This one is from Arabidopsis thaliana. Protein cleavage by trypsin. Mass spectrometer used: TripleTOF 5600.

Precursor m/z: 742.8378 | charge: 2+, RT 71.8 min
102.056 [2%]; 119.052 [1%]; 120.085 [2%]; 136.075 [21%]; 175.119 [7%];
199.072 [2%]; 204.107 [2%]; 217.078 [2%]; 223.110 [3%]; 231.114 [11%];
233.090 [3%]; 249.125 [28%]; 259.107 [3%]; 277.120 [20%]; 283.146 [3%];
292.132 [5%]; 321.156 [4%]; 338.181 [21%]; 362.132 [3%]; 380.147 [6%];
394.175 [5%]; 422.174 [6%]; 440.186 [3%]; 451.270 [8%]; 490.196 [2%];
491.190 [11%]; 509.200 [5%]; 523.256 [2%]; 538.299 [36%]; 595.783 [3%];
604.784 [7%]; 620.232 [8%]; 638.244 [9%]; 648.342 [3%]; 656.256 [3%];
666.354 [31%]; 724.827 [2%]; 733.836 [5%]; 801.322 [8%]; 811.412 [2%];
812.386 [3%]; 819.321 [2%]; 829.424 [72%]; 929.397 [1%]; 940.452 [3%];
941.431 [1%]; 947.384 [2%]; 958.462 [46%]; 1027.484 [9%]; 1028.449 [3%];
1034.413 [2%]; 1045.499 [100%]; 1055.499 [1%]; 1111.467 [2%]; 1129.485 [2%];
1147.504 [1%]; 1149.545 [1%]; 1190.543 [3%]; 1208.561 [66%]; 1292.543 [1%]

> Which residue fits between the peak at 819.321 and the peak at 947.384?
That is a gap of 128.063, so it matches glutamine (Q) (residue mass 128.059).

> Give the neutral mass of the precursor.
1483.661 Da, the result of (m/z minus 1.00728) times 2.

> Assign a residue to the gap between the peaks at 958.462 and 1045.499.
Gap 87.037: serine (S), residue mass 87.032.

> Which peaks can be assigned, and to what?
102.056 -> a1; 136.075 -> imm. Y; 175.119 -> y1; 249.125 -> a2; 259.107 -> b2-H2O; 277.120 -> b2; 292.132 -> int YQ; 321.156 -> y2-NH3; 338.181 -> y2; 362.132 -> int YSE-H2O; 380.147 -> int YSE; 422.174 -> b3-H2O; 440.186 -> b3; 451.270 -> y3; 509.200 -> b4-H2O; 523.256 -> y8²⁺; 538.299 -> y4; 595.783 -> y9-H2O²⁺; 604.784 -> y9²⁺; 638.244 -> b5-H2O; 648.342 -> y5-H2O; 656.256 -> b5; 666.354 -> y5; 733.836 -> precursor-H2O²⁺; 801.322 -> b6-H2O; 811.412 -> y6-H2O; 812.386 -> y6-NH3; 819.321 -> b6; 829.424 -> y6; 940.452 -> y7-H2O; 941.431 -> y7-NH3; 947.384 -> b7; 958.462 -> y7; 1027.484 -> y8-H2O; 1034.413 -> b8; 1045.499 -> y8; 1129.485 -> b9-H2O; 1147.504 -> b9; 1190.543 -> y9-H2O; 1208.561 -> y9; 1292.543 -> b10-H2O

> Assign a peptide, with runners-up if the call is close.
EFYSEYQSLYR
Confidence: high

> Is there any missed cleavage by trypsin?
No site was missed.

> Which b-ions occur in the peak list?
b2, b3, b5, b6, b7, b8 and b9.

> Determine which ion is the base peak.
m/z 1045.499 corresponds to y8, i.e. the last 8 residues (SEYQSLYR), charge 1+.

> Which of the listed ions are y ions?
y1, y2, y3, y4, y5, y6, y7, y8 and y9.